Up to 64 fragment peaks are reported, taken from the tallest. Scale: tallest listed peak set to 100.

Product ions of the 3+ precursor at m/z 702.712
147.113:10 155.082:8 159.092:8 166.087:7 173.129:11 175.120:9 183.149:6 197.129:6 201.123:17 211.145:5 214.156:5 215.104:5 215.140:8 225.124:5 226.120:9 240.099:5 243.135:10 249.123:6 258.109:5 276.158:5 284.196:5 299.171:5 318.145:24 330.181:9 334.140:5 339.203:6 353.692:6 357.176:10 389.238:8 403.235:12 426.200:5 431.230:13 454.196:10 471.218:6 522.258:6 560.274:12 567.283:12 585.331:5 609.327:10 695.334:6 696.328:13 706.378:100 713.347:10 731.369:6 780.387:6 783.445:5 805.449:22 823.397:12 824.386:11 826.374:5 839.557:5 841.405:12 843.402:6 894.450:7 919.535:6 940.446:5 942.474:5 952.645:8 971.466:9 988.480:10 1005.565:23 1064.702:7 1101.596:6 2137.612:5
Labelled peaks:
ion	m/z
y1 +K	147.113
y2 +E	276.158
y3 +I	389.238
y5 +GY	609.327
y6 +P	706.378
y6^2+	353.692
y7 +V	805.449
y9 +SL	1005.565
b3 +QLD	357.176
b4 +N	471.218
b6 +LE	713.347
b7 +Q	841.405
b8 +F	988.480
b2-NH3	225.124
b4-NH3	454.196
b5-NH3	567.283
b6-H2O	695.334
b6-NH3	696.328
b7-H2O	823.397
b7-NH3	824.386
a2	214.156
int PG	155.082
int IS-CO	173.129
int VP	197.129
int IS	201.123
int LE-CO	215.140
int EQ-H2O	240.099
int LE	243.135
int EQ	258.109
int PGY	318.145
int PGYI	431.230
int PGYIE	560.274
Putative peptide: QLDNLEQFISLVPGYIEK, probability 99%
Modified residues: none
Calculated monoisotopic mass: 2105.1045 Da
Bonds covered: 12 of 17
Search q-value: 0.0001

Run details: The digestion used trypsin. Fragmented using HCD.